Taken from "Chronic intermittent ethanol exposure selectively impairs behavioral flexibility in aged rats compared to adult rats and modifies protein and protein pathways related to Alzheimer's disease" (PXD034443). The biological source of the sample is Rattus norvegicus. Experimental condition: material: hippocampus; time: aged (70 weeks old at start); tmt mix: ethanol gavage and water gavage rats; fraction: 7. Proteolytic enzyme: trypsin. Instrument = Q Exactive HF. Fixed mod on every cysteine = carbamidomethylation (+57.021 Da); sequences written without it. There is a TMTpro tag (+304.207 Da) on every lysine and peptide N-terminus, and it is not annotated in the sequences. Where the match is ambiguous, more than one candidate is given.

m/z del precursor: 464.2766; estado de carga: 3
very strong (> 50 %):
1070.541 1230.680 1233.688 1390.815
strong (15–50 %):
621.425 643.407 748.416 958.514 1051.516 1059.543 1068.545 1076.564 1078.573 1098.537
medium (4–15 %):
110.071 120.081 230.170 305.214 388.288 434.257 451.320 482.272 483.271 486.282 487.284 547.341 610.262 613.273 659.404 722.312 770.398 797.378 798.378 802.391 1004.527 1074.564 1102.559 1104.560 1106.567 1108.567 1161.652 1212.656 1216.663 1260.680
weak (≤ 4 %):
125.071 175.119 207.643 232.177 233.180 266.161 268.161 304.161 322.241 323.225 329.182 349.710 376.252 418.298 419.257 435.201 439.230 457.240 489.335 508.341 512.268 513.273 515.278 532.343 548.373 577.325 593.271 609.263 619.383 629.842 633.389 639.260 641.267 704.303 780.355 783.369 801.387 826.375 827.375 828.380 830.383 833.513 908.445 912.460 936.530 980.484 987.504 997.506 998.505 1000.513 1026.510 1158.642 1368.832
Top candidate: NLTDLGK with a sodium ion in place of a proton (+21.982 Da); the site is not settled
Chance of being right: 40%
Labelled peaks:
451.320 → y1
508.341 → y2
621.425 → y3
419.257 → b1
532.343 → b2
633.389 → b3
770.398 → b4
1390.815 → prec
305.214 → cleaved tag